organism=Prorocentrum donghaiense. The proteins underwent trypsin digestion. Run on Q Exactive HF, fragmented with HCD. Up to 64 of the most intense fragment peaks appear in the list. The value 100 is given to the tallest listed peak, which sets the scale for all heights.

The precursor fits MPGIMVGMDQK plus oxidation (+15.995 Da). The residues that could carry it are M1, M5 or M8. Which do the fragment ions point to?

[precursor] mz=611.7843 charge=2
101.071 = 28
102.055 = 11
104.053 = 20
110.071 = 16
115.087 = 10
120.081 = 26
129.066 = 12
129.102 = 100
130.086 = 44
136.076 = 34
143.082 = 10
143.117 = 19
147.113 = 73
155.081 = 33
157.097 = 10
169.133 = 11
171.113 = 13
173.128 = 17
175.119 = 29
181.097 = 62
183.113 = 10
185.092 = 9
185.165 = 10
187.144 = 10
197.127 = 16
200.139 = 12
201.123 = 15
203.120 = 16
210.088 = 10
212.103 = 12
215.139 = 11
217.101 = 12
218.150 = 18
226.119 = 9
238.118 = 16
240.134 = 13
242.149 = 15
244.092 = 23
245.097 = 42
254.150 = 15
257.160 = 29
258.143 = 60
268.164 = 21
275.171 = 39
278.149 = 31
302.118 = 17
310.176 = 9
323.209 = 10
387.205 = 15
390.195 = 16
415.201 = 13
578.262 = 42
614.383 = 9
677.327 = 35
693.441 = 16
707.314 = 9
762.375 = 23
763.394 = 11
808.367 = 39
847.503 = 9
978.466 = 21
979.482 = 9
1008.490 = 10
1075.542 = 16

Putting the modification on M1 matches b2 at 245.097, y7 at 808.367 and y9 at 978.466; putting it on M5 does not. b2 at 245.097, y5 at 578.262 and y7 at 808.367: consistent with M1, not with M8. Site: M1. Peptide: M[+15.9949]PGIMVGMDQK.

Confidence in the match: firm
Fragment assignments: 147.113 (y1 +K), 275.171 (y2 +Q), 390.195 (y3 +D), 578.262 (y5 +GM), 677.327 (y6 +V), 808.367 (y7 +M), 978.466 (y9 +GI), 1075.542 (y10 +P), 245.097 (b2 +M[+15.9949]P), 302.118 (b3 +G), 415.201 (b4 +I), 129.102 (y1-18), 130.086 (y1-17), 257.160 (y2-18), 258.143 (y2-17), 181.097 (b2-64), 238.118 (b3-64), 217.101 (a2), 387.205 (a4), 268.164 (int. PGI), 101.071 (imm Q), 104.053 (imm M)